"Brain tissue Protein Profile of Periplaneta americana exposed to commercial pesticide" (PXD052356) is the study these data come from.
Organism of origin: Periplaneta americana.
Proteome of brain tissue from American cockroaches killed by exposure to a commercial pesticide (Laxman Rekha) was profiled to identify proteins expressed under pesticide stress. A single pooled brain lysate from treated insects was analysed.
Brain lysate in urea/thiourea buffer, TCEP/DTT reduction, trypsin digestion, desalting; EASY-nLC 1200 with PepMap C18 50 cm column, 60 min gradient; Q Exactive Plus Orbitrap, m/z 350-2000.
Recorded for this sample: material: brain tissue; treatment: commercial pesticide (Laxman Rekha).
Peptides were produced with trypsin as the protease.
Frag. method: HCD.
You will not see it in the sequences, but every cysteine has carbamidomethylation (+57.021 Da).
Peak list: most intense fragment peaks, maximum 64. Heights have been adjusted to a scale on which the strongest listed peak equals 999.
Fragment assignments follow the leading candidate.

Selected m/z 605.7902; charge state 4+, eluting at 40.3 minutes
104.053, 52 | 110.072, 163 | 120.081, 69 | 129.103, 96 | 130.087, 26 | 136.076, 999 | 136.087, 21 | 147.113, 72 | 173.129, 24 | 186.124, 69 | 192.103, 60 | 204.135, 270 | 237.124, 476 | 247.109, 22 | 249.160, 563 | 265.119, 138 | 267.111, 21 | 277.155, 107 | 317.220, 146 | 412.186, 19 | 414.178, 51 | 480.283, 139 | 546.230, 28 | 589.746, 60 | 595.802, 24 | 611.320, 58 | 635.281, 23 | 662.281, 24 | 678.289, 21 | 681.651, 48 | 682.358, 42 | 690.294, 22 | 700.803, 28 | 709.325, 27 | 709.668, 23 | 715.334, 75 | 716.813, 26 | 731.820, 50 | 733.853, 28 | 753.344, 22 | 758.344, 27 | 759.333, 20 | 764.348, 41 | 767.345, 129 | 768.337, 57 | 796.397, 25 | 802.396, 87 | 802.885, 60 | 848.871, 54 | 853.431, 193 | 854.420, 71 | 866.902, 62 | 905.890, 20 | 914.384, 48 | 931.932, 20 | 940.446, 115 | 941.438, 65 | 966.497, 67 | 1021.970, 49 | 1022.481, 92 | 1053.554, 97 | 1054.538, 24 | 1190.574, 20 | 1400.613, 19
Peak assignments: {"imm(M)": 104.053, "imm(H)": 110.072, "imm(F)": 120.081, "y1-H2O": 129.103, "y1-NH3": 130.087, "imm(Y)": 136.076, "y1": 147.113, "y2-H2O": 186.124, "y2": 204.135, "internal-YT-CO": 237.124, "internal-YT-H2O": 247.109, "a2": 249.160, "internal-YT": 265.119, "b2": 277.155, "y3": 317.220, "internal-TYF": 412.186, "internal-FEH": 414.178, "y4": 480.283, "y11 2+": 595.802, "y5": 611.320, "y17 3+": 681.651, "y6": 682.358, "y18 3+": 715.334, "y13 2+": 733.853, "y7": 796.397, "y14 2+": 802.396, "y8": 853.431, "y15 2+": 866.902, "y16-NH3 2+": 931.932, "y16 2+": 940.446, "y9": 966.497, "y17 2+": 1021.970, "y10": 1053.554}
Match: LYTYFEHFEHSLGNAMYLGK (50%); alternatively LYTYFEHFEHSLGNAMYIGK (50%)
These differ only by I and L, which have the same mass.
Neutral mass: 2419.132 Da